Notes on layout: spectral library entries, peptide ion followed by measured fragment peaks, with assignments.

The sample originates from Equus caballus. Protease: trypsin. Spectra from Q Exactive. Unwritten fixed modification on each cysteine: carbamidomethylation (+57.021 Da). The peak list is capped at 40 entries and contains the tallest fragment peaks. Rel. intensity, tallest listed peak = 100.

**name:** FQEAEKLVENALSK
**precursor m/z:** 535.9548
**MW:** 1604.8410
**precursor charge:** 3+
ProductMz     height [%]    ion
-----------------------------------------
130.087       25            y1-NH3+
131.049       11
136.076       29
147.113       31            y1+
155.082       10
159.113       13
165.102       100
167.056       11
173.092       15            int. EA-CO
183.077       14            int. EA-H2O
185.165       10
186.092       9
187.144       11
201.087       19            int. EA
216.134       23            y2-H2O+
232.140       13
234.145       80            y2+
240.134       47
242.081       24
258.145       14            y5-NH3++
259.108       27            b2-NH3+
276.134       38            b2+
299.062       67
312.119       12
315.130       17            int. ENA
347.229       21            y3+
359.027       9
387.203       14
405.214       9
414.198       10            int. VENA
415.037       18
418.266       11            y4+
480.246       18
527.284       11
532.310       21            y5+
553.299       15
661.352       41            y6+
682.341       12
760.420       49            y7+
873.505       31            y8+
END
Reliability: almost certain